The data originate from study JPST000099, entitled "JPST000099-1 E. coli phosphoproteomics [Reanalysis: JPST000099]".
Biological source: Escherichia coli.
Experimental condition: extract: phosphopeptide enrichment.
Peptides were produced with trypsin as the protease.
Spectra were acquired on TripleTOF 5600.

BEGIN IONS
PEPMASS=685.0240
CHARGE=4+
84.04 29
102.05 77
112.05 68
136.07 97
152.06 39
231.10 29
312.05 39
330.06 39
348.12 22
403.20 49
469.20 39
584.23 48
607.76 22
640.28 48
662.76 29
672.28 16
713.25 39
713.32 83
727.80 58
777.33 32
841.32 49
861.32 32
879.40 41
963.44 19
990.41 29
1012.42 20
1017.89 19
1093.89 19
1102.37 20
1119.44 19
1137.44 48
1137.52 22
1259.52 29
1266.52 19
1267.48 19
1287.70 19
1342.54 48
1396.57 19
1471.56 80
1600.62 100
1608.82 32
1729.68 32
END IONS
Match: LGLSYDDDEEEEEDEKQEDM(ox)M(ox)R
P(correct): 90%
Mods: oxidation on M20 and oxidation on M21 | Formula: C108H165N27O52S2 | Monoisotopic mass: 2736.0538 Da | Mass error: +4.8 ppm | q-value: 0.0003 | Protein match: Der GTPase-activating protein YihI (yihI, Q8X8G9) | Position in protein: 142-163 | Observed mass: 2736.067 Da | Order taken from the database: L1-Y5, D6-E9, E13-K16, M20-R22
Ion assignments: y12 (1600.62) | y11 (1471.56) | y6 (841.32) | y4 (584.23) | b10 (1137.44) | y10 (1342.54) | y5 (713.25) | y3 (469.20) | y6-64 (777.33) | y13 (1729.68) | y10-18^2 (662.76) | b9-18 (990.41) | y5-18^2 (348.12) | y17^2 (1102.37) | y17-17^2 (1093.89) | b10-18 (1119.44) | b11 (1266.52)